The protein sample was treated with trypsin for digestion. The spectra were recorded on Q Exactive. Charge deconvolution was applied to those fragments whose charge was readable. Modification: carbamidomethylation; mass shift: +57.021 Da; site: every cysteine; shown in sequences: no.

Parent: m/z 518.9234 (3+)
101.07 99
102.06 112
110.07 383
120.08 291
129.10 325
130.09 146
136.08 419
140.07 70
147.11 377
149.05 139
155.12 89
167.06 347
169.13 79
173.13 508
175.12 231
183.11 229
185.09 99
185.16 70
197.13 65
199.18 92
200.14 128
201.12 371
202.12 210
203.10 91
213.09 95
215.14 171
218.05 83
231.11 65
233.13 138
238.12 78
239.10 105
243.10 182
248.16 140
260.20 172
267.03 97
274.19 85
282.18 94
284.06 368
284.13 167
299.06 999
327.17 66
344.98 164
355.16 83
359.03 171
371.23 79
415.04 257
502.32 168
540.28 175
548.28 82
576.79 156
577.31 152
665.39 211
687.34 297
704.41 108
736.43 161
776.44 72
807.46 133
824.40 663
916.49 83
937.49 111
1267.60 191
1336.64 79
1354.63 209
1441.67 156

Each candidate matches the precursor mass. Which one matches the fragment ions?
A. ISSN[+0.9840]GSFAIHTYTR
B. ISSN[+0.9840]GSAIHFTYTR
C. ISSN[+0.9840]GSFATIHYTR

The peptide is ISSN[+0.9840]GSAIHFTYTR (B). The b and y ions that match come to 8 for A, 11 for B and 7 for C.

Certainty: almost certain
Labelled peaks:
y1	175.12
y4	540.28
y5	687.34
y6	824.40
y7	937.49
y9++	548.28
y10++	576.79
y11	1267.60
y12	1354.63
y13	1441.67
b2	201.12
y12-H2O	1336.64
b2-H2O	183.11
a2	173.13
imm H	110.07
imm F	120.08
imm Y	136.08